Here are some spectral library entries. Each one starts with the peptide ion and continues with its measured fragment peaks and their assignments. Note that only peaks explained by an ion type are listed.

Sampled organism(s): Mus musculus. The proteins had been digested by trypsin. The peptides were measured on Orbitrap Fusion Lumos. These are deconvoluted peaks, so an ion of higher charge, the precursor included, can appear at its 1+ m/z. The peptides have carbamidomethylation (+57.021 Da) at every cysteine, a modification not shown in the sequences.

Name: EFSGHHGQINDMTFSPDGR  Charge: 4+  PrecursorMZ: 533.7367
104.053 15 imm. M
110.071 11 imm. H
120.081 100 imm. F
158.093 12 y1-NH3
175.119 30 y1
222.614 24 y4^2+
232.141 72 y2
249.124 65 a2
277.119 23 b2
347.168 21 y3
427.196 9 y4-NH3
444.221 58 y4
531.254 53 y5
678.316 45 y6
779.373 14 y7
862.363 63 b8-H2O
880.373 13 b8
1089.489 17 b10-H2O
1204.516 78 b11-H2O
1222.526 47 b11
Match probability: 99%

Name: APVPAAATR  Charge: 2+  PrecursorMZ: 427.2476
129.112 2 imm. R
141.103 29 a2
158.093 4 y1-NH3
169.098 41 b2
175.119 22 y1
240.135 8 int PAA
268.167 4 b3
329.194 4 y3-H2O
347.204 2 y3
418.242 9 y4
489.279 14 y5
569.306 4 y6-NH3
586.332 100 y6
685.402 12 y7
Match probability: 99%

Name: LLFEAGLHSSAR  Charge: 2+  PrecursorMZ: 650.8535
120.081 20 imm. F
175.120 20 y1
199.181 56 a2
227.176 33 b2
242.150 5 int AGL
246.156 4 y2
348.156 7 int FEA
364.194 4 y7^2+
374.243 8 b3
390.202 4 int LFE
399.716 16 y8^2+
420.223 21 y4
455.236 12 y9-H2O^2+
464.238 11 y9^2+
528.764 5 y10-H2O^2+
537.772 54 y10^2+
557.281 35 y5
594.315 11 y11^2+
670.366 9 y6
727.387 54 y7
781.392 7 y8-NH3
798.423 78 y8
909.456 7 y9-H2O
927.466 68 y9
1074.533 100 y10
1187.624 6 y11
Match probability: 99%

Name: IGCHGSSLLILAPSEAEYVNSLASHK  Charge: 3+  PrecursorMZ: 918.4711
169.098 3 int AP
185.092 4 int PS
296.123 5 int PSE-H2O
314.137 5 int PSE
371.206 7 y3
385.173 10 int APSE
442.246 4 y4
514.215 8 int PSEAE
519.775 11 b10^2+
612.256 3 b6
699.287 3 b7
756.400 12 y7
794.365 6 b8-H2O
812.371 31 b8
855.467 16 y8
907.453 4 b9-H2O
925.457 100 b9
1018.526 29 y9
1038.538 67 b10
1147.571 18 y10
1151.622 22 b11
1218.608 17 y11
1222.660 35 b12
1434.674 6 y13
1435.689 6 y13 isotope
1514.728 5 y14-NH3
1531.739 95 y14
1602.782 13 y15
Match probability: 99%